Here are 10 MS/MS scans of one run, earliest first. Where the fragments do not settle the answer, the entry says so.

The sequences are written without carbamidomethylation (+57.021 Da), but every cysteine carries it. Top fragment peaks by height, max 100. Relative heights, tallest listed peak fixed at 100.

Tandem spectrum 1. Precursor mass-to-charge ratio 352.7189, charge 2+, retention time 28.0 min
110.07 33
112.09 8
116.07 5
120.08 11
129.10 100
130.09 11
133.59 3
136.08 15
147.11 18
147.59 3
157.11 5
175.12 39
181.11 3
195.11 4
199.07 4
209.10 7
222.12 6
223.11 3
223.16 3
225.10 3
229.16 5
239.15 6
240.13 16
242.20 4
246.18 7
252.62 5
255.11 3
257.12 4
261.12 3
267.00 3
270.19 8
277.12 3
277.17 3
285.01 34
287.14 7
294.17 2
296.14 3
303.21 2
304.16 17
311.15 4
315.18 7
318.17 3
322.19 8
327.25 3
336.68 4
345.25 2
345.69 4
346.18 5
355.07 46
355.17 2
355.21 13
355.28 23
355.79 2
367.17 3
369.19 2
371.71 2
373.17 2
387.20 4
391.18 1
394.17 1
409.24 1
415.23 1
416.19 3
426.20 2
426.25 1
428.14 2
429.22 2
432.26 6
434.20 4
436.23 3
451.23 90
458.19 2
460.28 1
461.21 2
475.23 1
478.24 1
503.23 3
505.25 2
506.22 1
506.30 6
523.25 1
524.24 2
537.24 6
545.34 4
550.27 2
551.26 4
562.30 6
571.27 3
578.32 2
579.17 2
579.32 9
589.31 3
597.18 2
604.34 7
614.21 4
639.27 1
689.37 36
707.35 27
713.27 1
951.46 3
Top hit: no reliable match

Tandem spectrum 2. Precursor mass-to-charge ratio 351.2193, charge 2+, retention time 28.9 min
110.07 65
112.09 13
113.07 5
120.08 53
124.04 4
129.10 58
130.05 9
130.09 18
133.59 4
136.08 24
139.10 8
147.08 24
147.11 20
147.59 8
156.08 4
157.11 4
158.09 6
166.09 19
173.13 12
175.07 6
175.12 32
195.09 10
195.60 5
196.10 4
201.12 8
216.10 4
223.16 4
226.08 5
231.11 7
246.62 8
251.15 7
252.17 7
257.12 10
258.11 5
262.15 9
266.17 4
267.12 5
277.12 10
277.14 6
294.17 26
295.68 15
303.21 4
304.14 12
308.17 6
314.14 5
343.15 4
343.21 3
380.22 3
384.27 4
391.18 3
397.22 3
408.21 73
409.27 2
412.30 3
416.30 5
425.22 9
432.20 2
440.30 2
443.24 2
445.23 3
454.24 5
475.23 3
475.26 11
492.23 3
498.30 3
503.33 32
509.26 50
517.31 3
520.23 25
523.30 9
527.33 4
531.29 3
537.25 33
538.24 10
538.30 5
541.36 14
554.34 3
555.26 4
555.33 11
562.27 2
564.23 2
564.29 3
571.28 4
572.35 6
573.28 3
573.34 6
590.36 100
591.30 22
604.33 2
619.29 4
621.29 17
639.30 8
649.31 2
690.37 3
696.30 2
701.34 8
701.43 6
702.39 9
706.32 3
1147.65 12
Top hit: unassigned

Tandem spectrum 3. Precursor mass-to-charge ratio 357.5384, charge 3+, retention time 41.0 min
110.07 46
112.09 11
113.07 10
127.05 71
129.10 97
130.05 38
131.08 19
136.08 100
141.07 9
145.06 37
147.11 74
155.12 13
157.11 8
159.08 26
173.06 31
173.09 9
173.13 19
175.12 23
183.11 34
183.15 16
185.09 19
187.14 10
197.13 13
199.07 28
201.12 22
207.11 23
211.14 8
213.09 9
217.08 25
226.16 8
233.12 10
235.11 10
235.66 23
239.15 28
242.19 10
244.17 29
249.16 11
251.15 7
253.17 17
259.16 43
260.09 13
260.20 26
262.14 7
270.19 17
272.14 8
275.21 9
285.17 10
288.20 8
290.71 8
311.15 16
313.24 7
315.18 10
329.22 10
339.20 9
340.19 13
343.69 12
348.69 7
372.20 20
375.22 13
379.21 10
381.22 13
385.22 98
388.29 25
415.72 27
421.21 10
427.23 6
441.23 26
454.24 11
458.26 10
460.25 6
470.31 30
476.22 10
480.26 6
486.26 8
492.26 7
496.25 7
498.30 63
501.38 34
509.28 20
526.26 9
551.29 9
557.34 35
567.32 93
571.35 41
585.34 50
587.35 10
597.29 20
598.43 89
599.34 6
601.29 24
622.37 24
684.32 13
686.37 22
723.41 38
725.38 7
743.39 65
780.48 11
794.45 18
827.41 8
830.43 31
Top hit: RLDTYFKK - 0.55
Peak assignments: 112.09 imm(R-17); 129.10 y1-18; 136.08 imm(Y); 147.11 y1; 253.17 b2-17; 270.19 b2; 275.21 y2; 343.69 y5^2; 385.22 b3; 454.24 b7-17^2; 486.26 b4; 567.32 y4-18; 585.34 y4

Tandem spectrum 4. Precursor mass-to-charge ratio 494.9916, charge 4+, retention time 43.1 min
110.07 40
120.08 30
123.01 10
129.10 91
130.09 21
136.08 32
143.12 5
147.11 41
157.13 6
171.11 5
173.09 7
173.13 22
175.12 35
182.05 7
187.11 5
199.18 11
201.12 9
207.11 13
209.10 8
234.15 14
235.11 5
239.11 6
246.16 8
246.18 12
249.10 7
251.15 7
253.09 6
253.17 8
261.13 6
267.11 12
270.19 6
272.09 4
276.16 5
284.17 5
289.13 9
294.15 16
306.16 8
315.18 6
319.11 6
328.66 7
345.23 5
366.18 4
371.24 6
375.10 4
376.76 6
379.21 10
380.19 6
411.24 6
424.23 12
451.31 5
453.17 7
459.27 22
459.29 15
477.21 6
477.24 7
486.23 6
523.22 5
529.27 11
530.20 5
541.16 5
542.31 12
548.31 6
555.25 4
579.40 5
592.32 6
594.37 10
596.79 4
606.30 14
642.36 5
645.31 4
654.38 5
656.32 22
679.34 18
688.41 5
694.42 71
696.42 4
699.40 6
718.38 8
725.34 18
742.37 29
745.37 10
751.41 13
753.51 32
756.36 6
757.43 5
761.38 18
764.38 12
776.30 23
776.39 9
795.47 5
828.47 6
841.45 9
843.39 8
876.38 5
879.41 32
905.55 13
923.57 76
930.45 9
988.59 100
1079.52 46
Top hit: AEQGAVDQVSIDSEHHVR - 0.70
Peak assignments: 110.07 imm(H); 173.09 a2; 175.12 y1; 411.24 y3; 548.31 y4; 645.31 y11-17^2; 764.38 y6; 879.41 y7; 1079.52 y9

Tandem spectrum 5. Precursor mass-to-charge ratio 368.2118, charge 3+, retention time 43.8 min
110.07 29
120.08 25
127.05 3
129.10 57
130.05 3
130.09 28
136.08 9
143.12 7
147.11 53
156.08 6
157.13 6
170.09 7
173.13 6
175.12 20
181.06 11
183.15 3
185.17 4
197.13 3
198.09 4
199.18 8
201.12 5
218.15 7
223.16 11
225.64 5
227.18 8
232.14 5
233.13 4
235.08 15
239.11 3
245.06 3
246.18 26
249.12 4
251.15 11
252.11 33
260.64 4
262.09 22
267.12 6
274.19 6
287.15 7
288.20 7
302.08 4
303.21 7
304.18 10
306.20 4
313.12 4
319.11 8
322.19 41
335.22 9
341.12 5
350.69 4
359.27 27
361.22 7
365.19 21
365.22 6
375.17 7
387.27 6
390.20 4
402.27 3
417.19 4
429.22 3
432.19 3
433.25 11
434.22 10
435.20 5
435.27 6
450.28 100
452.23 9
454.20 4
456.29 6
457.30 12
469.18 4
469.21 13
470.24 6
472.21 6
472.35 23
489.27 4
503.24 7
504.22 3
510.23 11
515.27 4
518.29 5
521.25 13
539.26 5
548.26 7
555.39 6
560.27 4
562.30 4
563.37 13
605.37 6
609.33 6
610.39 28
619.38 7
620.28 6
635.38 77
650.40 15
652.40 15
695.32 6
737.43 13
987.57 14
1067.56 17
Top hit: unknown
Several fragments fit a peptide of similar m/z: NHLSSIFRK, charge 3, m/z 367.88; its peaks: 147.11 y1; 252.11 b2; 303.21 y2; 365.19 b3; 450.28 y3; 452.23 b4; 539.26 b5; 563.37 y4; 650.40 y5; 737.43 y6; 987.57 y8

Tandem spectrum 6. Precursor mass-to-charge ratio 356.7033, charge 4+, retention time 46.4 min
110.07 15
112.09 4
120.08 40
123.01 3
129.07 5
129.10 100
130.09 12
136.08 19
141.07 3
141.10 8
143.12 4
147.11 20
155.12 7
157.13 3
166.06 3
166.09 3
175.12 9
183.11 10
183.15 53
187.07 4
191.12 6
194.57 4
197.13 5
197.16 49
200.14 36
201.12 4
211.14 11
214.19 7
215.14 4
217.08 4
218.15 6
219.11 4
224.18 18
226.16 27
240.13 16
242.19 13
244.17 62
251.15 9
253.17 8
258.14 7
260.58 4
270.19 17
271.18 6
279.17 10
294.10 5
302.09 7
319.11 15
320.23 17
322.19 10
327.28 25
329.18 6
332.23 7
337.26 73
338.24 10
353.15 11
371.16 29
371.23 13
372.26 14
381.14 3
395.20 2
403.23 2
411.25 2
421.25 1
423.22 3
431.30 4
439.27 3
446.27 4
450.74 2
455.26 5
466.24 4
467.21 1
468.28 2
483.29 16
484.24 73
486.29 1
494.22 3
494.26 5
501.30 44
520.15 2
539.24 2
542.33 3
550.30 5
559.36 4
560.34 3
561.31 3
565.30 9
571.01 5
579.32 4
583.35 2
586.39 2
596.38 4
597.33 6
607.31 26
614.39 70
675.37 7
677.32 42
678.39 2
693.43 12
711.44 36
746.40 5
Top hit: AIHISGVADEVGKK - 0.90
Calculated mass: 1422.7831 Da
Share of listed intensity explained: 15%
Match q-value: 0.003
Peak assignments: 110.07 imm(H); 129.10 y1-18; 130.09 y1-17; 147.11 y1; 157.13 a2; 322.19 b3; 329.18 y6-18^2; 332.23 y3; 431.30 y4; 542.33 y5-18; 560.34 y5; 561.31 b6-18; 579.32 b6; 675.37 y6; 678.39 b7; 746.40 y7

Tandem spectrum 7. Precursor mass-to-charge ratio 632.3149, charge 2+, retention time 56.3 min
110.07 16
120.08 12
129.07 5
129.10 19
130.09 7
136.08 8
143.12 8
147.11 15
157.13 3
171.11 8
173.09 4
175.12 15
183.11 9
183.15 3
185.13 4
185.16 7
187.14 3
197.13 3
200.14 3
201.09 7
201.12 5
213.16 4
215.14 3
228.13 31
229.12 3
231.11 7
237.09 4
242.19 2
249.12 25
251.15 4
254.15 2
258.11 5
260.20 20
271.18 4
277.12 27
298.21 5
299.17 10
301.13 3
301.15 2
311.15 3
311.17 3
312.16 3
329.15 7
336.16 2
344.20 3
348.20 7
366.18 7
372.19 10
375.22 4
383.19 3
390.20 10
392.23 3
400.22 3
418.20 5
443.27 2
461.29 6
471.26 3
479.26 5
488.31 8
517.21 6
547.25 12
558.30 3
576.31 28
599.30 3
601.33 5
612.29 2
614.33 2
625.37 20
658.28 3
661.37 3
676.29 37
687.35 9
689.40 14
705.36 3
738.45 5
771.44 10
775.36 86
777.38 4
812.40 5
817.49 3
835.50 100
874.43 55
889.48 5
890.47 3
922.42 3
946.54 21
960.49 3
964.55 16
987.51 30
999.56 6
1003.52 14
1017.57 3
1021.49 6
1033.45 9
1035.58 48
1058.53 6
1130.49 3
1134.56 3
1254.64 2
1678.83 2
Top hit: EFLVVEEQDR - 0.98
Calculated mass: 1262.6143 Da
Share of listed intensity explained: 32%
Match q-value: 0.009
Peak assignments: 120.08 imm(F); 175.12 y1; 249.12 a2; 277.12 b2; 372.19 b3-18; 390.20 b3; 418.20 y3; 471.26 b4-18; 547.25 y4; 658.28 y5-18; 676.29 y5; 775.36 y6; 874.43 y7; 987.51 y8
Apparently also in the isolation window: IHDTEHWNPPATGQGIGLTEVPR, charge 4, m/z 632.07; its peaks: 251.15 b2; 366.18 b3; 601.33 y5; 771.44 y7; 1033.45 b8

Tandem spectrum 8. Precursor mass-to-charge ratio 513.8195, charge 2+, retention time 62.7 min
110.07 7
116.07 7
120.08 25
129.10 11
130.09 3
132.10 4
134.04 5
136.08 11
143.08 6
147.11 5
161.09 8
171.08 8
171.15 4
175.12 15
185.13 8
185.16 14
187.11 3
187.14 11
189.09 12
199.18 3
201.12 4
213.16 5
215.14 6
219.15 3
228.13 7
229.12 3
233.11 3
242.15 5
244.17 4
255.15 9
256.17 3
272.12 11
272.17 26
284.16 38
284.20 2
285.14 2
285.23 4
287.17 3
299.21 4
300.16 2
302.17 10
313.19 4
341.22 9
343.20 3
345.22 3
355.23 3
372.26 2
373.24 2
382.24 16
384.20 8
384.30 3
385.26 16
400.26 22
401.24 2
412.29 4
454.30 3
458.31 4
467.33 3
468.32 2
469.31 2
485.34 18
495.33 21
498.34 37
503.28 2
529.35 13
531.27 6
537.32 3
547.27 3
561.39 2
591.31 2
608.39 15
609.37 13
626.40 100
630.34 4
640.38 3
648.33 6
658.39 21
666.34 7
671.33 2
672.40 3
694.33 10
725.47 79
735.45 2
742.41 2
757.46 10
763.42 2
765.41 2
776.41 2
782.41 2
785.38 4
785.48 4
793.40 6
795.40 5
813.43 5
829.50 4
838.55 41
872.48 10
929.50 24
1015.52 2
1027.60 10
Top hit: STLVQLIPR - 0.98
Calculated mass: 1025.6233 Da
Share of listed intensity explained: 51%
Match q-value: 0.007
Peak assignments: 161.09 a2; 171.08 b2-18; 175.12 y1; 185.16 int. LV-28; 187.14 int. TL-28; 189.09 b2; 213.16 int. LV; 215.14 int. TL; 228.13 int. VQ; 242.15 int. QL; 255.15 y2-17; 272.17 y2; 284.16 b3-18; 302.17 b3; 341.22 int. LVQ; 355.23 int. QLI; 373.24 a4; 385.26 y3; 401.24 b4; 454.30 int. LVQL; 498.34 y4; 609.37 y5-17; 626.40 y5; 725.47 y6; 838.55 y7

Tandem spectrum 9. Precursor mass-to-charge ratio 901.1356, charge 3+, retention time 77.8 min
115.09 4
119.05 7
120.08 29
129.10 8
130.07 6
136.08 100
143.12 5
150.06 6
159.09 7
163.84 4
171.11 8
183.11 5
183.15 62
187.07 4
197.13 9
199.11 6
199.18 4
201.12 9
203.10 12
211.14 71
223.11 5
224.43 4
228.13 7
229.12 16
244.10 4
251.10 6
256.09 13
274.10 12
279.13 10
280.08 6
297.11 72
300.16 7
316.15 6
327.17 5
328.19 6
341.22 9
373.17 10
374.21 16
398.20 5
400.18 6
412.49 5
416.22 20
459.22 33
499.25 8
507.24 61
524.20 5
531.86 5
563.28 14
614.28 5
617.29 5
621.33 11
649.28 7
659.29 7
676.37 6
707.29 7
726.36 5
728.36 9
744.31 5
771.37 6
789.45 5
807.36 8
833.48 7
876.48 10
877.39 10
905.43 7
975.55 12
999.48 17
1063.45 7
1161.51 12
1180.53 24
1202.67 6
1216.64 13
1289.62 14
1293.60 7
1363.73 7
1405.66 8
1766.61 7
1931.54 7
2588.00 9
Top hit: no peptide assigned

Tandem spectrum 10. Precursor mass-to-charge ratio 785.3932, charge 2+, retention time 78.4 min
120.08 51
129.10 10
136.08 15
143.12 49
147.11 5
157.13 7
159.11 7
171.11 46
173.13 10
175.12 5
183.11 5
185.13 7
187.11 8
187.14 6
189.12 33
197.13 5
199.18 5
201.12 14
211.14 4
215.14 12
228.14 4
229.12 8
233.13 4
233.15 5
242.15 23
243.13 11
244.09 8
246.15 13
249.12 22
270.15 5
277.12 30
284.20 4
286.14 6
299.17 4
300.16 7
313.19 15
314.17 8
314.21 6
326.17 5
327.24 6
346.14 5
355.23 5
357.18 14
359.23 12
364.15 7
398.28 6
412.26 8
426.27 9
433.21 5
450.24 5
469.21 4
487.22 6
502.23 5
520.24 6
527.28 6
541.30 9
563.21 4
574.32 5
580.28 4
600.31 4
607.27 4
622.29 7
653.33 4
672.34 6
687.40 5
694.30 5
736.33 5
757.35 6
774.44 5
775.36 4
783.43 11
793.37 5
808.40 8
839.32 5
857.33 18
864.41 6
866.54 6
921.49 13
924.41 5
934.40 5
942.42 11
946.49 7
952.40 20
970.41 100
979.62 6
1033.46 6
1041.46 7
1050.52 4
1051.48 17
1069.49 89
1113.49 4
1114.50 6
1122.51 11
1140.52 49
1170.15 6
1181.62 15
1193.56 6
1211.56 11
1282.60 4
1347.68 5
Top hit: unknown

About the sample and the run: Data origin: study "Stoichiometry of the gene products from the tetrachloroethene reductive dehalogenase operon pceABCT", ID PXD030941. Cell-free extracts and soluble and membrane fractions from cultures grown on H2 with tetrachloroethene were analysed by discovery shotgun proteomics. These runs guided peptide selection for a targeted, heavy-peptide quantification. The protease here was trypsin. Mass spectrometer: Orbitrap Exploris 480.